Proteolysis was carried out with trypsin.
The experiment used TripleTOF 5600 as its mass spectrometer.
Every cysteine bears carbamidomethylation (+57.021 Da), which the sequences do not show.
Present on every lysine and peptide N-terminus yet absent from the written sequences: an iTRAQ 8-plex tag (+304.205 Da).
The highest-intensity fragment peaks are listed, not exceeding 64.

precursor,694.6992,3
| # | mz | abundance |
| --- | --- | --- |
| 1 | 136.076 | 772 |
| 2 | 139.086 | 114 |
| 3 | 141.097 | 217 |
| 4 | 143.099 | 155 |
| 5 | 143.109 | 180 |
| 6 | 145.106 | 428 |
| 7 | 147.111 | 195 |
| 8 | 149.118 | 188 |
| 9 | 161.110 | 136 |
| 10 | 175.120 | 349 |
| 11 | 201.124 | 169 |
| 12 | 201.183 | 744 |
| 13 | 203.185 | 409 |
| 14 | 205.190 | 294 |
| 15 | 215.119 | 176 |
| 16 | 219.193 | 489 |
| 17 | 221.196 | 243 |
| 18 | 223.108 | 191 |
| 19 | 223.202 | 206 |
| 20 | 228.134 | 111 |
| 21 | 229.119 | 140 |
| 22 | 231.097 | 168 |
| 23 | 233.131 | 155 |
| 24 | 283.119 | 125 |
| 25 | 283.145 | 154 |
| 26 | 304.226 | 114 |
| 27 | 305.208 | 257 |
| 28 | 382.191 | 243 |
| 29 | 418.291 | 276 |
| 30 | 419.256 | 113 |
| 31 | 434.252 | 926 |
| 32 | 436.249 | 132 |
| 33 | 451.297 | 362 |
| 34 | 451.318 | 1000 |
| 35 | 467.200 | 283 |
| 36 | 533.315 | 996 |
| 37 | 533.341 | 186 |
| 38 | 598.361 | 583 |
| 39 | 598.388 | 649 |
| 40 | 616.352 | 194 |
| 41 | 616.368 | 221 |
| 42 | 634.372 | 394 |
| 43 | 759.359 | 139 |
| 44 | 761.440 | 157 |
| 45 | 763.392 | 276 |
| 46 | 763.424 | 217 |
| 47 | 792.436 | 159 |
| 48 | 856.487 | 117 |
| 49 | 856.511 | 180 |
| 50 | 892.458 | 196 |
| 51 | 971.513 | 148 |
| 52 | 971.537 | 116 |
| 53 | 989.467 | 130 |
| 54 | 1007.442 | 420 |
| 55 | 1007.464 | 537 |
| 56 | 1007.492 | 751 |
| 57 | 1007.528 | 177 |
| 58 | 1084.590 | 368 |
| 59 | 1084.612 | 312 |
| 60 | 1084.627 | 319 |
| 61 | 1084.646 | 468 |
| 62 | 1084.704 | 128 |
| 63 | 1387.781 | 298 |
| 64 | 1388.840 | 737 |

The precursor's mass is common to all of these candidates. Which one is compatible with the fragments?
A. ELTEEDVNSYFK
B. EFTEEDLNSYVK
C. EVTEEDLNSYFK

Choice C (EVTEEDLNSYFK).

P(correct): 99%
Fragment annotation: y_1 (451.318); b_2 (533.315); b_1 (434.252); immonium Y (136.076); b_6 (1007.492); y_2 (598.388); b_3 (634.372); b_3-H2O (616.368); b_4 (763.424); b_5 (892.458); y_3 (761.440); b_6-H2O (989.467)